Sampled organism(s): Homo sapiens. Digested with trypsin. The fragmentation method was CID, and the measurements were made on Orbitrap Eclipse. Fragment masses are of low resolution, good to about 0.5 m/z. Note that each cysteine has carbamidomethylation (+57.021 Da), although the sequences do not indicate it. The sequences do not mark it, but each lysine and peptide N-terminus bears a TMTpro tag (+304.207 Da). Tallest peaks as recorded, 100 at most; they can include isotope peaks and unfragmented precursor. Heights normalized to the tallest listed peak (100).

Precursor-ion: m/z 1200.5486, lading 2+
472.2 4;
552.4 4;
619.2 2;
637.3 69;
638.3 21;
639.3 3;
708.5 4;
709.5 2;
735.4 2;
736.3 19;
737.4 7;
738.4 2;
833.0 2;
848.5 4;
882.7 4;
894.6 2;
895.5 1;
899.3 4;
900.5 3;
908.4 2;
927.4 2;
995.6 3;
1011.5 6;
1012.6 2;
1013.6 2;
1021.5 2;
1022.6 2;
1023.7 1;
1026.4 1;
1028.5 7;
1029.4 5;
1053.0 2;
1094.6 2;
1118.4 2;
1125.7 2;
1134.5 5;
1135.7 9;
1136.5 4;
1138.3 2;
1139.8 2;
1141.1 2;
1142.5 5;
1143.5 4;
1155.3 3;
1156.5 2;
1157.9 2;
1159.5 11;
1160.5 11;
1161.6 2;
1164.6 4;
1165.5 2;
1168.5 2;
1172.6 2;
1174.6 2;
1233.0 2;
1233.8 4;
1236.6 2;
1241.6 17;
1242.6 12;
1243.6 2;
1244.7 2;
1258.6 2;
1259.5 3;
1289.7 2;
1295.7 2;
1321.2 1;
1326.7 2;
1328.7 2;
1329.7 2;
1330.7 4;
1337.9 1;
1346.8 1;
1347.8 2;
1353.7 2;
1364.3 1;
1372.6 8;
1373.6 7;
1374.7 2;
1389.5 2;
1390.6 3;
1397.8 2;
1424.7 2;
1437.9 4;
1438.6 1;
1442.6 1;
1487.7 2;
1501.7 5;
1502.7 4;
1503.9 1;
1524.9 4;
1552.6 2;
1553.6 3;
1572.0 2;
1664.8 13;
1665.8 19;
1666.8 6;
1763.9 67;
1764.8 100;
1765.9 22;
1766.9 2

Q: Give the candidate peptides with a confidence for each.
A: DNSNLYMVMEYVPGGEMF
Confidence: 99%

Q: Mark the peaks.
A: 637.3 = y(6), 736.3 = y(7), 899.3 = y(8), 1028.5 = y(9), 1159.5 = y(10), 1258.6 = y(11), 1389.5 = y(12), 1552.6 = y(13), 1665.8 = y(14), 735.4 = b(4), 848.5 = b(5), 1011.5 = b(6), 1142.5 = b(7), 1241.6 = b(8), 1372.6 = b(9), 1501.7 = b(10), 1664.8 = b(11), 1763.9 = b(12), 638.3 = y(6) M+1, 737.4 = y(7) M+1, 900.5 = y(8) M+1, 1012.6 = b(6) M+1, 1029.4 = y(9) M+1, 1143.5 = b(7) M+1, 1242.6 = b(8) M+1, 1373.6 = b(9) M+1, 1502.7 = b(10) M+1, 1553.6 = y(13) M+1, 1666.8 = y(14) M+1

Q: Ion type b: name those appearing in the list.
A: b4, b5, b6, b7, b8, b9, b10, b11 and b12.

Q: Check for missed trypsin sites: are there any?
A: No.

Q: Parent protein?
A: cAMP-dependent protein kinase catalytic subunit alpha (PRKACA, P17612), residues 113 to 130 (other genes whose proteins hold it: 1).